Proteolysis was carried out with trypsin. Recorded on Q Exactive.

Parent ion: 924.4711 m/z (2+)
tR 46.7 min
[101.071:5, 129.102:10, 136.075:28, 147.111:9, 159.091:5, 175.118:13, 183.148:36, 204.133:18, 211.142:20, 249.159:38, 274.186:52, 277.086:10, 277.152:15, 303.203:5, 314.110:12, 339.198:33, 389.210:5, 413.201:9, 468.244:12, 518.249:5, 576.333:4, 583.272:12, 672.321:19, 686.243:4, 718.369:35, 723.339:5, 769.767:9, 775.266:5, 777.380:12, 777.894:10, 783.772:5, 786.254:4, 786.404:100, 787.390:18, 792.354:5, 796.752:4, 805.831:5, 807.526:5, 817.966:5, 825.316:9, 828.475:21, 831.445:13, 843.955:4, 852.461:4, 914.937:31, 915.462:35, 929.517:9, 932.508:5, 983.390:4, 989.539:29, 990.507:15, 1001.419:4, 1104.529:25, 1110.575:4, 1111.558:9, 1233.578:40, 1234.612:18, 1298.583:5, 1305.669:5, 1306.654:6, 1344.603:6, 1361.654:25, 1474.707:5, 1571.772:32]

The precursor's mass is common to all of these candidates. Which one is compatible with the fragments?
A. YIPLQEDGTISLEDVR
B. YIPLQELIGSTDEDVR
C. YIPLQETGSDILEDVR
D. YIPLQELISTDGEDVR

A, sequence YIPLQEDGTISLEDVR.

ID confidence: 99%
Peak labels: 175.118 [y(1)] | 274.186 [y(2)] | 389.210 [y(3)] | 518.249 [y(4)] | 718.369 [y(6)] | 831.445 [y(7)] | 932.508 [y(8)] | 989.539 [y(9)] | 1104.529 [y(10)] | 1233.578 [y(11)] | 1361.654 [y(12)] | 1474.707 [y(13)] | 1571.772 [y(14)] | 786.404 [y(14) 2+] | 277.152 [b(2)] | 1344.603 [y(12)-NH3] | 672.321 [y(12)-H2O 2+] | 777.380 [y(14)-H2O 2+] | 777.894 [y(14)-NH3 2+] | 249.159 [a(2)] | 915.462 [p-H2O 2+] | 183.148 [int. IP-CO] | 211.142 [int. IP] | 339.198 [int. PLQ] | 468.244 [int. PLQE] | 583.272 [int. PLQED] | 101.071 [immonium Q] | 136.075 [immonium Y]